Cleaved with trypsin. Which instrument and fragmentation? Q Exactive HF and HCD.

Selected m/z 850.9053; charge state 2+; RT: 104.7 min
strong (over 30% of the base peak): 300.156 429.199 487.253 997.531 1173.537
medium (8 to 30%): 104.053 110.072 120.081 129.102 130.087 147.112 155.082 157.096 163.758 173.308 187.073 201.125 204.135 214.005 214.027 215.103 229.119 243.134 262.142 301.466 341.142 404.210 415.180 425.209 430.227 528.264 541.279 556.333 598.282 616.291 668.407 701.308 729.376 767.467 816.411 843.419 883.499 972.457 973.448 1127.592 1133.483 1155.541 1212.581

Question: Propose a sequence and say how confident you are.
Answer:
1. ADIEVPEMSIEGPEGK (near certain, 99%)

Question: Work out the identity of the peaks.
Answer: 147.112 = y1, 204.135 = y2, 430.227 = y4, 487.253 = y5, 616.291 = y6, 729.376 = y7, 816.411 = y8, 1173.537 = y11, 187.073 = b2, 300.156 = b3, 429.199 = b4, 528.264 = b5, 129.102 = y1-H2O, 130.087 = y1-NH3, 598.282 = y6-H2O, 1155.541 = y11-H2O, 155.082 = int. GP, 201.125 = int. SI, 229.119 = int. DI, 243.134 = int. IE, 341.142 = int. GPEG, 104.053 = immonium M

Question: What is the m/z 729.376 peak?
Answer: m/z 729.376 is due to y7, that is, the last 7 residues (IEGPEGK), charge 1+.

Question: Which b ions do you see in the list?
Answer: b2, b3, b4 and b5.

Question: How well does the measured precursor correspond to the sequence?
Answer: Computed m/z 850.9060, giving -0.8 ppm error.

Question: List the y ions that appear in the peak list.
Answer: y1, y2, y4, y5, y6, y7, y8 and y11.